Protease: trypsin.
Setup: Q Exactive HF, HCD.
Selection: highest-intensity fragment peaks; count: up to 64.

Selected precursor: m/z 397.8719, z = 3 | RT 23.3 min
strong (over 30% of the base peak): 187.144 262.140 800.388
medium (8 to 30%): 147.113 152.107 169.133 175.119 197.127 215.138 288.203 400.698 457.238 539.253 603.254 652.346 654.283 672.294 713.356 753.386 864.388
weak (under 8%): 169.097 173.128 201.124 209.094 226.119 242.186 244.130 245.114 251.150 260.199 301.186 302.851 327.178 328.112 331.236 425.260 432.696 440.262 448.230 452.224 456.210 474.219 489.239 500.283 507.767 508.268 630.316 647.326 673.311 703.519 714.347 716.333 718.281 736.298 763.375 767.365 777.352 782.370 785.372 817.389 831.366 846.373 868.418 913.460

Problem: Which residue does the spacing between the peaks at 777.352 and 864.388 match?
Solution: Gap 87.036: serine (S), residue mass 87.032.

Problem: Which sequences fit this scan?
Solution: LTLSM(+15.99)RPDDK
Certainty: very strong
Not ruled out: none in contention

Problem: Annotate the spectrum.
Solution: a(2) (187.144), y(7)-CH4SO (800.388), y(2) (262.140), y(1) (147.113), y(7) (864.388), b(2) (215.138), b(2)-H2O (197.127), y(7)-CH4SO 2+ (400.698), y(6)-CH4SO (713.356), y(8)-CH4SO 2+ (457.238), LS internal (201.124), LS-CO internal (173.128), y(7) 2+ (432.696), y(5) (630.316), y(8) 2+ (489.239), y(7)-H2O (846.373), y(4) (474.219), y(2)-NH3 (245.114), PDD internal (328.112), y(4)-H2O (456.210), y(2)-H2O (244.130), y(6) (777.352)

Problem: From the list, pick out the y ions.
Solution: y1, y2, y4, y5, y6, y7 and y8.